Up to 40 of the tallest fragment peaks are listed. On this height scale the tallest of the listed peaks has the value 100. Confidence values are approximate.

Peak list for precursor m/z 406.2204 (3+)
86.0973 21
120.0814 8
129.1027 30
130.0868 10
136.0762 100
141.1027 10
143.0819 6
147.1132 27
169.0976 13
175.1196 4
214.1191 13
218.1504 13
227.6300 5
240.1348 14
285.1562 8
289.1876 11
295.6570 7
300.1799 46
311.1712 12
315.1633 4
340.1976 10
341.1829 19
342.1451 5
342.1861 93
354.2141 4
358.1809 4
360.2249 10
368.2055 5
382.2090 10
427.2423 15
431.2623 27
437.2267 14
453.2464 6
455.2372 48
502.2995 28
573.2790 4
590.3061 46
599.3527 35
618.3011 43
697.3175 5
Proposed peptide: RPGGSYPAAAAAK (99%)
Modifications: none
Theoretical neutral mass: 1215.6360 Da
Mass error: +2.7 ppm
Matched intensity: 76%
Backbone bonds with an ion: 9 of 12
Annotated peaks:
y1-H2O	129.1027
y1-NH3	130.0868
imm Y	136.0762
internal PA-CO	141.1027
internal AA	143.0819
y1	147.1132
internal PA	169.0976
internal AAA	214.1191
y2	218.1504
internal PAA	240.1348
internal AAAA	285.1562
y3	289.1876
y7++	300.1799
internal PAAA	311.1712
b7++	358.1809
y4	360.2249
b4	368.2055
internal PAAAA	382.2090
a5	427.2423
y5	431.2623
b5-H2O	437.2267
internal PAAAAA	453.2464
b5	455.2372
y6	502.2995
a6	590.3061
y7	599.3527
b6	618.3011

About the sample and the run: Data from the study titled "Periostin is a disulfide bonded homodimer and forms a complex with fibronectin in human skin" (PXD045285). The sample originates from Homo sapiens. The proteins underwent trypsin digestion. MS instrument: Orbitrap Eclipse | fragmentation: HCD.